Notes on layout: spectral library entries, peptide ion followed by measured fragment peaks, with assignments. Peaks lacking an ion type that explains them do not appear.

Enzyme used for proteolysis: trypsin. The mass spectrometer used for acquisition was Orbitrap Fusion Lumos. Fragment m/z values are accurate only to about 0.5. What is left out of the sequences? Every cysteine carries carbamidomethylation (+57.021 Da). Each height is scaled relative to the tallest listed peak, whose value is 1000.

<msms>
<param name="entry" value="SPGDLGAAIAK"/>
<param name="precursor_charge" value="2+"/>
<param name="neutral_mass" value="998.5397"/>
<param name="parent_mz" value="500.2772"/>
<peaks>
<pt mz="815.51" intensity="1000" ann="y9"/>
<pt mz="456.78" intensity="905" ann="y10++"/>
<pt mz="157.09" intensity="597" ann="a2"/>
<pt mz="530.35" intensity="561" ann="y6"/>
<pt mz="816.41" intensity="444" ann="y9 isotope"/>
<pt mz="218.16" intensity="442" ann="y2"/>
<pt mz="643.45" intensity="400" ann="y7"/>
<pt mz="185.10" intensity="374" ann="b2"/>
<pt mz="147.12" intensity="312" ann="y1"/>
<pt mz="758.48" intensity="276" ann="y8"/>
<pt mz="357.15" intensity="240" ann="b4"/>
<pt mz="129.10" intensity="206" ann="y1-H2O"/>
<pt mz="313.20" intensity="156" ann="y3-H2O"/>
<pt mz="331.25" intensity="144" ann="y3"/>
<pt mz="644.38" intensity="141" ann="y7 isotope"/>
<pt mz="531.30" intensity="131" ann="y6 isotope"/>
<pt mz="242.12" intensity="122" ann="b3"/>
<pt mz="402.29" intensity="112" ann="y4"/>
<pt mz="759.40" intensity="102" ann="y8 isotope"/>
<pt mz="224.11" intensity="97" ann="b3-H2O"/>
<pt mz="669.28" intensity="94" ann="b8"/>
<pt mz="237.13" intensity="87" ann="y5++"/>
<pt mz="598.35" intensity="86" ann="b7"/>
<pt mz="473.33" intensity="84" ann="y5"/>
<pt mz="201.13" intensity="83" ann="y2-NH3"/>
<pt mz="442.21" intensity="72" ann="a5"/>
<pt mz="200.14" intensity="71" ann="y2-H2O"/>
<pt mz="912.56" intensity="57" ann="y10"/>
<pt mz="651.28" intensity="57" ann="b8-H2O"/>
<pt mz="570.35" intensity="45" ann="a7"/>
<pt mz="599.35" intensity="42" ann="b7 isotope"/>
</peaks>
</msms>
Confidence: 0.99

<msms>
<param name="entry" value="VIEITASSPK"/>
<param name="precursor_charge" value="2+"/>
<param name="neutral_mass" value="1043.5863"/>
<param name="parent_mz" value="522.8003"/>
<peaks>
<pt mz="185.17" intensity="1000" ann="a2"/>
<pt mz="832.49" intensity="823" ann="y8"/>
<pt mz="213.17" intensity="367" ann="b2"/>
<pt mz="833.39" intensity="321" ann="y8 isotope"/>
<pt mz="590.34" intensity="313" ann="y6"/>
<pt mz="703.43" intensity="271" ann="y7"/>
<pt mz="244.17" intensity="232" ann="y2"/>
<pt mz="489.29" intensity="129" ann="y5"/>
<pt mz="342.21" intensity="113" ann="b3"/>
<pt mz="591.28" intensity="97" ann="y6 isotope"/>
<pt mz="945.46" intensity="94" ann="y9"/>
<pt mz="814.47" intensity="94" ann="y8-H2O"/>
<pt mz="331.21" intensity="91" ann="y3"/>
<pt mz="704.36" intensity="88" ann="y7 isotope"/>
<pt mz="418.25" intensity="83" ann="y4"/>
<pt mz="226.15" intensity="33" ann="y2-H2O"/>
<pt mz="147.12" intensity="25" ann="y1"/>
</peaks>
</msms>
Confidence: 0.99